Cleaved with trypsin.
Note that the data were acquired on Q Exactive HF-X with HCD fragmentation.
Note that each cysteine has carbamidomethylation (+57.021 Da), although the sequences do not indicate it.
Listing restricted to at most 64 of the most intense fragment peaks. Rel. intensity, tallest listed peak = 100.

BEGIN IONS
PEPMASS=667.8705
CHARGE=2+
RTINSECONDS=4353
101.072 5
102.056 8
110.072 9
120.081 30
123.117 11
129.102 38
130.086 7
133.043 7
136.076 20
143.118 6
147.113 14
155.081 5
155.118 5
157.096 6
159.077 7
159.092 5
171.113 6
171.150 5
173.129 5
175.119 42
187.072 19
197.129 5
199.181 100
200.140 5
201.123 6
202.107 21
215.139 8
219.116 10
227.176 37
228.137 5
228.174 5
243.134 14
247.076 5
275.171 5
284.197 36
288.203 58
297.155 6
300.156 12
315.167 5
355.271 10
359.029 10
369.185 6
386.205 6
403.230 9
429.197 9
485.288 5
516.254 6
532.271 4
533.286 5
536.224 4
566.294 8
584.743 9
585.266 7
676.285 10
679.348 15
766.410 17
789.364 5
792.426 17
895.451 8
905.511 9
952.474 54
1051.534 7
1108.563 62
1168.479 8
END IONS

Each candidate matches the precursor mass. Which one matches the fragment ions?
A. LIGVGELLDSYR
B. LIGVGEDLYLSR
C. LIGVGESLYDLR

Chosen: C (LIGVGESLYDLR).

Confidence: secure
Assignments: 102.056 is E immonium; 129.102 is int GV-CO; 136.076 is Y immonium; 143.118 is int IG-CO; 157.096 is int GV; 171.113 is int IG; 173.129 is int SL-CO; 175.119 is y(1); 199.181 is a(2); 201.123 is int SL; 227.176 is b(2); 284.197 is b(3); 288.203 is y(2); 386.205 is y(3)-NH3; 403.230 is y(3); 566.294 is y(4); 766.410 is y(6); 895.451 is y(7); 952.474 is y(8); 1051.534 is y(9); 1108.563 is y(10)
Likely interfering peptide: GELEILFEQGAK, charge 2, m/z 667.35; its peaks: 147.113 is y(1); 187.072 is b(2); 275.171 is y(3); 300.156 is b(3); 429.197 is b(4); 532.271 is y(5); 792.426 is y(7); 905.511 is y(8)